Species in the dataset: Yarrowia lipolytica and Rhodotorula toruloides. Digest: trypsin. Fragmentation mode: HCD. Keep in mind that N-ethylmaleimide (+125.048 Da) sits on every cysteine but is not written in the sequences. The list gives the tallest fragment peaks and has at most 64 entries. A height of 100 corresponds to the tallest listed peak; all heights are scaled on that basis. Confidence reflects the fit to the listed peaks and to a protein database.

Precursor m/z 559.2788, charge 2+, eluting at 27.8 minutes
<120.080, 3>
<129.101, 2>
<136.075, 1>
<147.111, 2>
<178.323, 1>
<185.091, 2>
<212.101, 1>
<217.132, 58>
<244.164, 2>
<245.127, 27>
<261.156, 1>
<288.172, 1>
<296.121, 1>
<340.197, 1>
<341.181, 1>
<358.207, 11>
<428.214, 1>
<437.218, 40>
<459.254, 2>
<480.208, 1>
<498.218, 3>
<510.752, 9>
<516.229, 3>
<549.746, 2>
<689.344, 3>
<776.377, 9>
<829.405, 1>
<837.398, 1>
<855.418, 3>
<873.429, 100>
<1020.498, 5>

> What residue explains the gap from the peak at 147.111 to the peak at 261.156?
Taking the difference yields 114.045, in agreement with asparagine (N), residue mass 114.043.

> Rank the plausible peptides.
PFPSETTPNK
Confidence: 99%

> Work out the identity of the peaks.
F immonium: 120.080
y1-H2O+: 129.101
y1+: 147.111
internal PS: 185.091
internal PN: 212.101
a2+: 217.132
b2+: 245.127
y2+: 261.156
y3-H2O+: 340.197
y3-NH3+: 341.181
y3+: 358.207
y8-H2O++: 428.214
y8++: 437.218
y4+: 459.254
y9++: 510.752
internal PSETT: 516.229
y6+: 689.344
y7+: 776.377
y8-H2O+: 855.418
y8+: 873.429
y9+: 1020.498